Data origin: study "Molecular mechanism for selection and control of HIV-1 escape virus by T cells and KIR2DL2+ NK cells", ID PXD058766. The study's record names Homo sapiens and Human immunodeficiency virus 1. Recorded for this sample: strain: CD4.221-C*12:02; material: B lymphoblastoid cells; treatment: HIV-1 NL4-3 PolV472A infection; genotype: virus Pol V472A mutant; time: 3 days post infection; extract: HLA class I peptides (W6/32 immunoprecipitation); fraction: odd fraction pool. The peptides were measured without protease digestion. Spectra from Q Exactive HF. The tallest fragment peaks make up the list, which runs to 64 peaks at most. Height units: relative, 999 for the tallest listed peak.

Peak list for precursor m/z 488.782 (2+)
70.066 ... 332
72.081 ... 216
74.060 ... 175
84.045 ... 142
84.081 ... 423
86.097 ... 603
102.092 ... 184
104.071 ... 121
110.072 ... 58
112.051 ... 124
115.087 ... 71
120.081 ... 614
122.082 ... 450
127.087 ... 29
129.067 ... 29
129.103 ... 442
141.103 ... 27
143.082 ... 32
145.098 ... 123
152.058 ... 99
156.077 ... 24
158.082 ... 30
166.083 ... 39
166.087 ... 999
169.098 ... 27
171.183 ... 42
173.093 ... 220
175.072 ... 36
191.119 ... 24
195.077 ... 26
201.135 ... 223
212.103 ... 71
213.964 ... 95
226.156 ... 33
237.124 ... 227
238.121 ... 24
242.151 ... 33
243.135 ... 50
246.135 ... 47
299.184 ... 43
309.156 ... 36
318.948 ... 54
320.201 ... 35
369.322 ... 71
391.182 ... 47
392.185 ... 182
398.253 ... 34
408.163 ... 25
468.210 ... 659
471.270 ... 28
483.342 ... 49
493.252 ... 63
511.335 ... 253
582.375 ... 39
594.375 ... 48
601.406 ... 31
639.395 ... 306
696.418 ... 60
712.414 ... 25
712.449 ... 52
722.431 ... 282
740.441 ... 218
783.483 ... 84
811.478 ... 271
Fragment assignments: 166.087: y1, 237.124: y2, 143.082: b2, 299.184: b3, 398.253: b4, 511.335: b5, 639.395: b6, 320.201: b6++, 740.441: b7, 811.478: b8, 191.119: b4-NH3++, 722.431: b7-H2O, 115.087: a2, 483.342: a5, 712.449: a7, 783.483: a8, 145.098: internal TA-CO, 173.093: internal TA, 242.151: internal IQ, 72.081: imm V, 74.060: imm T, 84.045: imm Q-NH3, 86.097: imm L/I, 120.081: imm F
Best hit: AARVIQTAF
Probability: 90%
Next best: AARLVQTAF, probability 5%
Modifications: none | Chemical formula: C44H73N13O12 | Calculated mass: 975.5502 Da | Intensity explained: 53% | Bond coverage: 7 of 8 | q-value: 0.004 | Protein: Calmodulin-binding transcription activator 2 (CAMTA2, O94983) | Residues: 1051-1059 | Residues whose order the peaks leave open: none